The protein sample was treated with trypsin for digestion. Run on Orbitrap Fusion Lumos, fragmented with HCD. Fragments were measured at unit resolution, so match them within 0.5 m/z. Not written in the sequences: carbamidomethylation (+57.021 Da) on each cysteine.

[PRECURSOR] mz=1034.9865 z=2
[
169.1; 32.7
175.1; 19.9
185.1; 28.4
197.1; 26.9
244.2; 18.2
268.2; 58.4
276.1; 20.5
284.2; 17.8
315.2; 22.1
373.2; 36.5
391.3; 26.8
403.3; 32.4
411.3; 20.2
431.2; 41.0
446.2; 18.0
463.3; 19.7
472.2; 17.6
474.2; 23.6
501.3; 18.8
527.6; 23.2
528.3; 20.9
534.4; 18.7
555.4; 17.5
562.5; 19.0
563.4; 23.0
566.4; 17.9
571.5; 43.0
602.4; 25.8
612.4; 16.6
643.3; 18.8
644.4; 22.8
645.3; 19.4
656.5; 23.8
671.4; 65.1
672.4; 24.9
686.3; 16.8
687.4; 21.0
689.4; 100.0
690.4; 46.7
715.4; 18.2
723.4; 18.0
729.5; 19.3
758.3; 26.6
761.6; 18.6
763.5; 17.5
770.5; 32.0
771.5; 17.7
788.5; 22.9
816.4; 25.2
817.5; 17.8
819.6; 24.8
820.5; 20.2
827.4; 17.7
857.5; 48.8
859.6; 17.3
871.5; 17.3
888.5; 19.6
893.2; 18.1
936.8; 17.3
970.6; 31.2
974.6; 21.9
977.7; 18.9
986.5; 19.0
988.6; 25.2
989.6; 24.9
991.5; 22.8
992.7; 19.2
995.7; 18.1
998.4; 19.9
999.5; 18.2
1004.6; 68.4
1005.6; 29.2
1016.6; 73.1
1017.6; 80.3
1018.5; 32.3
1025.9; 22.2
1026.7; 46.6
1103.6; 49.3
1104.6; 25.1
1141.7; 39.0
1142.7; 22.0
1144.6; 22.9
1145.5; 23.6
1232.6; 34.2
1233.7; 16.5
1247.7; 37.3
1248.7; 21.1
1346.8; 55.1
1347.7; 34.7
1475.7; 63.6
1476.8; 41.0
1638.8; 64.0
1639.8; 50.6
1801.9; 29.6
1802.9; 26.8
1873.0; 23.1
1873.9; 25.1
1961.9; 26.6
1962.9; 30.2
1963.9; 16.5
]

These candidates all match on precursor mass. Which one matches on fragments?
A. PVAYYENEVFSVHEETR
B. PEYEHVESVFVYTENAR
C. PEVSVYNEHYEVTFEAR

Option A. Matches (b and y ions) = 21 for A, 4 for B and 5 for C.

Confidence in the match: 99%
Peak annotations:
* 175.1 = y1
* 276.1 = y2
* 534.4 = y4
* 671.4 = y5
* 770.5 = y6
* 857.5 = y7
* 1004.6 = y8
* 1103.6 = y9
* 1232.6 = y10
* 1346.8 = y11
* 1475.7 = y12
* 1638.8 = y13
* 1801.9 = y14
* 1873.0 = y15
* 197.1 = b2
* 268.2 = b3
* 431.2 = b4
* 723.4 = b6
* 169.1 = a2
* 403.3 = a4
* 566.4 = a5
* 986.5 = y8-H2O or y16(2+)
* 672.4 = y5 iso1
* 771.5 = y6 iso1
* 1005.6 = y8 iso1
* 1104.6 = y9 iso1
* 1233.7 = y10 iso1
* 1347.7 = y11 iso1
* 1476.8 = y12 iso1
* 1639.8 = y13 iso1
* 1802.9 = y14 iso1
* 1873.9 = y15 iso1